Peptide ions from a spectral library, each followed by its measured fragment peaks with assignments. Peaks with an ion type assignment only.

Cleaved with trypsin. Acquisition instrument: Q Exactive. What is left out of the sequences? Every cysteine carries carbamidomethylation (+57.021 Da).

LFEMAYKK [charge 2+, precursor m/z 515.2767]
84.081 17 imm. K-NH3
86.097 100 imm. L/I
120.081 76 imm. F
129.102 47 y(1)-H2O
130.087 5 y(1)-NH3
136.076 17 imm. Y
147.112 7 y(1)
233.165 60 a(2)
261.160 16 b(2)
275.208 13 y(2)
332.128 9 internal-EMA
438.269 10 y(3)
509.307 9 y(4)
640.346 11 y(5)
769.388 13 y(6)
P(correct): 0.99